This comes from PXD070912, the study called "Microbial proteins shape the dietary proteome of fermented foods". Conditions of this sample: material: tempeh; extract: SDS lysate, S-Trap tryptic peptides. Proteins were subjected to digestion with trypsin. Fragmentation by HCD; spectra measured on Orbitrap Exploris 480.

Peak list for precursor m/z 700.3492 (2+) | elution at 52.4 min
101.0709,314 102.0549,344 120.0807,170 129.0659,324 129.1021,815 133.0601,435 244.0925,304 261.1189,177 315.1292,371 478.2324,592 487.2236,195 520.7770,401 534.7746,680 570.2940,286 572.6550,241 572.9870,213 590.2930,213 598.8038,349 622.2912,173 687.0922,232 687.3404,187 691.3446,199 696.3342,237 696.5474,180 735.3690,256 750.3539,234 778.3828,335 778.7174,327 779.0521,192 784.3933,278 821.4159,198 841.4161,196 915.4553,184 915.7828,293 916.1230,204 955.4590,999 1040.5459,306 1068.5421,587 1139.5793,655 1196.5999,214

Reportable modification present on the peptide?
Negative.

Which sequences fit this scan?
TNDRPSIGNLAGAN 0.99

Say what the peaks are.
133.06 = y1; 261.12 = y3; 487.22 = b4; 784.39 = b7; 841.42 = b8; 955.46 = b9; 478.23 = b9(2+); 1068.54 = b10; 534.77 = b10(2+); 1139.58 = b11; 570.29 = b11(2+); 1196.60 = b12; 598.80 = b12(2+); 244.09 = y3-NH3; 315.13 = y4-NH3; 590.29 = b12-NH3(2+); 1040.55 = a10; 691.34 = parent-H2O(2+); 101.07 = int. AG-CO; 129.07 = int. AG